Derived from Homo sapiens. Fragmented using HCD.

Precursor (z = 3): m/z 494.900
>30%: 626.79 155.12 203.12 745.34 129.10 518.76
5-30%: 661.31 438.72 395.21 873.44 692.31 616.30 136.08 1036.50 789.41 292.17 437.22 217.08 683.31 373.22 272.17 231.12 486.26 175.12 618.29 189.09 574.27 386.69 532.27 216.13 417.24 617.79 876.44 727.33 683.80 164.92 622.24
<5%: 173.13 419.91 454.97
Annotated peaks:
175.12  y1 +R
272.17  y2 +P
373.22  y3 +T
616.30  y5 +NE
745.34  y6 +E
873.44  y7 +K
437.22  y7^2
1036.50  y8 +Y
518.76  y8^2
626.79  y10^2 +SE
692.31  y11^2 +M
231.12  b2 +VM
727.33  y6-H2O
574.27  y9-H2O^2
617.79  y10-H2O^2
618.29  y10-NH3^2
683.31  y11-H2O^2
683.80  y11-NH3^2
203.12  a2
189.09  internal SE-CO
217.08  internal SE
292.17  internal YK
136.08  imm(Y)
What it could be:
- VMSEYKENETPR: firm
Modified residues: none | Calculated mass: 1481.6820 Da | Backbone bonds with an ion: 9 of 11 | Organism: Homo sapiens | Measured neutral mass: 1481.678 Da | Order not fixed by the main ion series: S3-E4, N8-E9